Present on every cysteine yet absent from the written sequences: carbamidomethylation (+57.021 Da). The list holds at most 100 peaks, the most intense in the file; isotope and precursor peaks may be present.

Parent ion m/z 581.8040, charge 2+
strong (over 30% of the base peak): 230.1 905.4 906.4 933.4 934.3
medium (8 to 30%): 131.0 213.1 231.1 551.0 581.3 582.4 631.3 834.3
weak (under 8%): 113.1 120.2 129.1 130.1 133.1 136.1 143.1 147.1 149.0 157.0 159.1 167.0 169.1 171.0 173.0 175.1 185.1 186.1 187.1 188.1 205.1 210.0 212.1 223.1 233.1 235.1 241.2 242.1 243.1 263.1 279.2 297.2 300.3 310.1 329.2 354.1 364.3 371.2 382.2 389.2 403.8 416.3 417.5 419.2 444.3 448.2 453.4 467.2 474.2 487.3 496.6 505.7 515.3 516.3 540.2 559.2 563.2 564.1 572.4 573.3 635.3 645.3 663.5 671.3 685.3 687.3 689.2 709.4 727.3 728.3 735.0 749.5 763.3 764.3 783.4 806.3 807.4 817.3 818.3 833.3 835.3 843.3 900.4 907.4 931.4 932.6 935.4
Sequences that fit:
1) YVRPGGGFVPN (confidence 0.99)
Chemical formula: C54H79N15O14 | Precursor error: +0.3 ppm | Intensity explained: 42% | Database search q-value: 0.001 | Source protein: Glutathione peroxidase 3 (GPX3, P22352) | Residues: 121-131 | Neutral mass: 1161.593 Da | Termini: one end was not made by the enzyme | Residues whose order the peaks leave open: Y1-R3, P4-G7
Matched peaks:
y1	133.1
y2-NH3	213.1
y2	230.1
a2	235.1
y3	329.2
b3	419.2
b7	687.3
a8	806.3
b8	834.3
b8 isotope	835.3
b9	933.4
b9 isotope	934.3

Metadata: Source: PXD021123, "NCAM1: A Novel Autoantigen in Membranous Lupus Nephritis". The biological material was derived from Homo sapiens. Experimental condition: material: frozen kidney biopsy tissue; extract: IgG co-immunoprecipitation (protein G beads). Digestion: trypsin. MS instrument: Orbitrap Fusion Lumos | fragmentation: HCD. MS2 resolution: low (0.5 m/z tolerance).